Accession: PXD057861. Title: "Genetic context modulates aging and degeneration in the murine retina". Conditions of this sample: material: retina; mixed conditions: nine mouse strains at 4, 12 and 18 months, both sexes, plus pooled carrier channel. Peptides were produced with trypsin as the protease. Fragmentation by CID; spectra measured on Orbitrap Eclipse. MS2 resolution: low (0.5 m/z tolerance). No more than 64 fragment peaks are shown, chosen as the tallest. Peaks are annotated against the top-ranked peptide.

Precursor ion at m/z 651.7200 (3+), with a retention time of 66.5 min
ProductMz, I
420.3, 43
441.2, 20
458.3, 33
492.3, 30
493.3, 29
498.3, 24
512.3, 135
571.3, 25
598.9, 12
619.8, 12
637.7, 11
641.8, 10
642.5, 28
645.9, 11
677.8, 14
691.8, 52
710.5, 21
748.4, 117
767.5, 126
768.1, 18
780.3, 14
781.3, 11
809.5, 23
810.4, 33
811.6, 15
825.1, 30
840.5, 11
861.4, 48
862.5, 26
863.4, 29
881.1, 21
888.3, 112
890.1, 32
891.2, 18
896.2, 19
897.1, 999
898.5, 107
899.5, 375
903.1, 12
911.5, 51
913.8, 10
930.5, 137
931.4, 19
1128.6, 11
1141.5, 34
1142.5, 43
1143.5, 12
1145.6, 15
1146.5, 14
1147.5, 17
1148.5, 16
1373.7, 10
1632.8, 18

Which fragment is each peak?
y4 458.3
y5 571.3
y8 930.5
y10^2 710.5
y11^2 767.5
b1 420.3
b6^2 642.5
b7^2 691.8
b8^2 748.4
b11^2 890.1
y4-NH3 441.2
b11-H2O^2 881.1
b4^2 or y11^3 512.3
y8 13C 931.4

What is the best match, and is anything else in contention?
(+304.21)-DNGK(+304.21)PYVLPSVR (confident)